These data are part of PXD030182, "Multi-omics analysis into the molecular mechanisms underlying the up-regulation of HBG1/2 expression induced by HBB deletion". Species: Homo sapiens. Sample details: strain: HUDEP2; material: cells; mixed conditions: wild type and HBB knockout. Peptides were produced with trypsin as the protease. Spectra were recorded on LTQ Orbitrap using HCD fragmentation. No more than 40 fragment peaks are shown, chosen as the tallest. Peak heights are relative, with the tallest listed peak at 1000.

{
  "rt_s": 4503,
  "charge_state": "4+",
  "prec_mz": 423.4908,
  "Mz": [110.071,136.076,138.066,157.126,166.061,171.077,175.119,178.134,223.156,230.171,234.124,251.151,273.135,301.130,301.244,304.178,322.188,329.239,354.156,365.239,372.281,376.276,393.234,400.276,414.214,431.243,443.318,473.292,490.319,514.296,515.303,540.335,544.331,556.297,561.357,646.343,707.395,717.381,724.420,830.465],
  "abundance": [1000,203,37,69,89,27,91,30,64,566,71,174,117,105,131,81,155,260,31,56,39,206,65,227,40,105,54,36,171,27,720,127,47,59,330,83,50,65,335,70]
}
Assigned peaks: 110.071 [imm H] | 136.076 [imm Y] | 223.156 [internal LH-CO] | 230.171 [tag ion] | 251.151 [internal LH] | 273.135 [internal HY-CO] | 301.130 [internal HY] | 301.244 [a1] | 322.188 [internal ALH] | 329.239 [b1] | 372.281 [a2] | 376.276 [y1] | 400.276 [b2] | 414.214 [internal LHY] | 431.243 [y5++] | 473.292 [y2-NH3] | 490.319 [y2] | 515.303 [b3] | 544.331 [y3-NH3] | 561.357 [y3] | 646.343 [b4] | 707.395 [y4-NH3] | 717.381 [b5] | 724.420 [y4] | 830.465 [b6]
Leading candidate: [TMT6plex]-VADMALHYANK[TMT6plex] [secure, 99%]
Modified residues: a TMT 6/10/11-plex tag on the N-terminus and a TMT 6/10/11-plex tag on K11 | Formula: C70[13C]8H125N17[15N]2O20S | Calculated monoisotopic mass: 1689.9278 Da | Mass error: +3.7 ppm | Explained intensity: 85% | Bonds covered: 10 of 10 | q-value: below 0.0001 | Protein match: T-complex protein 1 subunit theta (CCT8, P50990) | Residues: 297-307 | Taxon: Homo sapiens